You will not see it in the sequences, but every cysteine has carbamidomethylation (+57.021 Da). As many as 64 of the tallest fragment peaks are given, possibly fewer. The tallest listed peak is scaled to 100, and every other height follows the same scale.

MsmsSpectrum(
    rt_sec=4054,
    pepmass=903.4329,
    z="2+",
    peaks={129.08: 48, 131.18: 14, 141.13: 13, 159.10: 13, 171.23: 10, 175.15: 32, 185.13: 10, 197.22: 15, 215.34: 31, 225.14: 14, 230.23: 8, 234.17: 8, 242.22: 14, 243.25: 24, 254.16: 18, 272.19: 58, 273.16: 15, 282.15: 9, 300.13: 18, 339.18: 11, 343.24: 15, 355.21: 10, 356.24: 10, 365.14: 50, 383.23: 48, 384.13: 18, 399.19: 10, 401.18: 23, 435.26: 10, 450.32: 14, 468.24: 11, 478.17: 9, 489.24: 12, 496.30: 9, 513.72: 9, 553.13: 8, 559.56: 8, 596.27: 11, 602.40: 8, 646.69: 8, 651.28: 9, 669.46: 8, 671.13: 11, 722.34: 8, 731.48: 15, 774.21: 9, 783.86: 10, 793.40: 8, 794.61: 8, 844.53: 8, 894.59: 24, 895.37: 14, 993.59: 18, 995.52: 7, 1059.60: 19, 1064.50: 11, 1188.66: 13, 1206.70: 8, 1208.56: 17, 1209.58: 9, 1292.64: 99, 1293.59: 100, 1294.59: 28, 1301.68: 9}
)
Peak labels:
y1 175.15
a2 215.34
b2-H2O 225.14
b2 243.25
a3 272.19
b3-H2O 282.15
b3 300.13
b4-H2O 383.23
b4-H2O 13C 384.13
b4 401.18
y3 435.26
b5-H2O 496.30
y12++ 646.69
y5 651.28
y6 722.34
y7 793.40
y9 993.59
b10-H2O 995.52
y12 1292.64
y12 13C 1293.59
Hits:
  EIGTIPSDVTAASEMER (near certain)
Modified residues: none
Chemical formula: C74H124N20O30S
Theoretical neutral mass: 1804.8513 Da
Mass error: -0.0 ppm
Intensity explained: 48%
Cleavages seen: 10 of 16
Precursor neutral mass: 1804.851 Da
Stretches of unproven order: E1-I2, P6-D8, V9-T10, S13-E14, M15-E16

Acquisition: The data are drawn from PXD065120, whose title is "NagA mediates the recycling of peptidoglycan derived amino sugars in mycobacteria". The biological source of the sample is Mycolicibacterium smegmatis. Experimental condition: material: whole cells; medium: Middlebrook 7H9; time: mid-exponential phase (OD600 0.8); genotype: wild type. Cleavage enzyme: trypsin. Note that the instrument was Orbitrap Fusion. The fragment scans are low resolution (about ±0.5 m/z).